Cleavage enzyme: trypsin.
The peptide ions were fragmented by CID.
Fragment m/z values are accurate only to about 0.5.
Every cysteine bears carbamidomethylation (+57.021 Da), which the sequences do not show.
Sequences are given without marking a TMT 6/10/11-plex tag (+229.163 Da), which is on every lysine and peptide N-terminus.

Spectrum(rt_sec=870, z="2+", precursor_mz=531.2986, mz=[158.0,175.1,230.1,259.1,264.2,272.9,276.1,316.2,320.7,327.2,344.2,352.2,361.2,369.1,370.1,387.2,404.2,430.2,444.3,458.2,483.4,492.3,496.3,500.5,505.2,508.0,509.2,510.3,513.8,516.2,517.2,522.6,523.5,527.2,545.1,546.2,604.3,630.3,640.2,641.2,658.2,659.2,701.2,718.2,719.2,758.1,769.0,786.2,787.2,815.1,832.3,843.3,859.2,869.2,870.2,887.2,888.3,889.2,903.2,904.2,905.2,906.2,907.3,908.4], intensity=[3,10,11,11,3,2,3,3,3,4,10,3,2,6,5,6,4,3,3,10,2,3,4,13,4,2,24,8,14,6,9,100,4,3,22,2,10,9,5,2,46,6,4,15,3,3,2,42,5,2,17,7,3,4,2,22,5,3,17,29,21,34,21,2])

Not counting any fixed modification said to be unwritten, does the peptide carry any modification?
No, there is none to report.

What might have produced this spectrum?
NNSIQTR
Confidence: secure

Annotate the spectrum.
y1 (175.1) | y2 (276.1) | y3 (404.2) | y5 (604.3) | y6 (718.2) | b1 (344.2) | b2 (458.2) | b3 (545.1) | b4 (658.2) | b5 (786.2) | b6 (887.2) | y1-NH3 (158.0) | y6-NH3 (701.2) | b3-H2O (527.2) | b4-H2O (640.2) | a2 (430.2) | a4 (630.3) | y4++ or y2-NH3 (259.1) | y4 or a3 (517.2) | parent-H2O++ (522.6) | b3 isotope (546.2) | b4 isotope (659.2) | y6 isotope (719.2) | b5 isotope (787.2) | b6 isotope (888.3)

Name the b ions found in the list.
b1, b2, b3, b4, b5 and b6.